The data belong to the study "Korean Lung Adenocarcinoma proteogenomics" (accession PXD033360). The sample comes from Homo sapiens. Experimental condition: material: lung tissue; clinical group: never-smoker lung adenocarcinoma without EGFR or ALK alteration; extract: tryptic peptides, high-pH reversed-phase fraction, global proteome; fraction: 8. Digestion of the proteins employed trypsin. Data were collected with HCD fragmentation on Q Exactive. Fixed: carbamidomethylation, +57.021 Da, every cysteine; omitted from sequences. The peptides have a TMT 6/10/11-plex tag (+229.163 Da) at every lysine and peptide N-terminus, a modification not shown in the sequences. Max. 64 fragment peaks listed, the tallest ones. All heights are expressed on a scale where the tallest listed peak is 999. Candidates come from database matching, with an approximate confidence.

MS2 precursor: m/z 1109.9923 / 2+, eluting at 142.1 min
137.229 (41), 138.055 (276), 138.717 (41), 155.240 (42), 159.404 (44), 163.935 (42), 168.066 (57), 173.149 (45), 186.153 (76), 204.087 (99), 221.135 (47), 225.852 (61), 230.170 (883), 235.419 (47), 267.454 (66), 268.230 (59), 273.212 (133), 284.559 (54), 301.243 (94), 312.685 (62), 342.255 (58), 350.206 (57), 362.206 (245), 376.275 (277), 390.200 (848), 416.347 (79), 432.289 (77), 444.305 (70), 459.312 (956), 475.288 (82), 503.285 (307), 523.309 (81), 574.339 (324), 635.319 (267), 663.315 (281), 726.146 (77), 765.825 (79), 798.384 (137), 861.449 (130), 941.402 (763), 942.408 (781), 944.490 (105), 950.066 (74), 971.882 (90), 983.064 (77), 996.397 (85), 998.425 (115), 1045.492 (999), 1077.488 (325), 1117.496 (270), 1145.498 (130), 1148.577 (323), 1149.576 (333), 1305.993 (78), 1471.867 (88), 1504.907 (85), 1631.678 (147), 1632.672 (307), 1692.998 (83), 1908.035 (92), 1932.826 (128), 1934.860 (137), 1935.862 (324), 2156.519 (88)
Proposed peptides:
1) CLCYDGFMASM(+15.99)DM(+15.99)K | 0.50
2) CLCYDGFM(+15.99)ASMDM(+15.99)K | 0.45
Localization is not certain.
Organism: Homo sapiens | Precursor neutral mass: 2217.970 Da
Fragment assignments under the best match: intact tag = 230.170 | a1 = 362.206 | y1 = 376.275 | b1 = 390.200 | y2-64 = 459.312 | a2 = 475.288 | b2 = 503.285 | y2 = 523.309 | y3-64 = 574.339 | a3 = 635.319 | b3 = 663.315 | b5 = 941.402 | b5 isotope = 942.408 | b6 = 998.425 | a7 = 1117.496 | b7 = 1145.498 | b12-64 = 1632.672